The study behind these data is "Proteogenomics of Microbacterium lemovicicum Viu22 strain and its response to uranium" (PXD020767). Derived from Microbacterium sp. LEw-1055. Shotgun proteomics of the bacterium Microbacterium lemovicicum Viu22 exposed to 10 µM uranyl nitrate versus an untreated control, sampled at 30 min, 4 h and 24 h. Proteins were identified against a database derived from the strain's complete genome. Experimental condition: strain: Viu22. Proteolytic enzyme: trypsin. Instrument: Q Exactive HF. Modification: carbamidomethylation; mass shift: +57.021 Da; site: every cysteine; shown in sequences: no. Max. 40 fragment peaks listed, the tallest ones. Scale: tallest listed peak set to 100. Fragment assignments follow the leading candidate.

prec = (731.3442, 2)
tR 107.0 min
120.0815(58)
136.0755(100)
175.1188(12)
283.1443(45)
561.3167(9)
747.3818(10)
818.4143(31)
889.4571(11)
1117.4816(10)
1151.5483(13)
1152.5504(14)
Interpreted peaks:
175.12 → y1
561.32 → y4
747.38 → y6
818.41 → y7
889.46 → y8
1151.55 → y10
283.14 → a2
120.08 → imm. F
136.08 → imm. Y
1152.55 → y10 isotope
Ranking:
1. YFDFAAGELSWR (99%)
Modified residues: none | Formula: C70H92N16O19 | Backbone bonds with an ion: 6 of 11 | Measured neutral mass: 1460.674 Da | Order not shown by the fragments: Y1-F2, D3-F4, G7-E8, L9-W11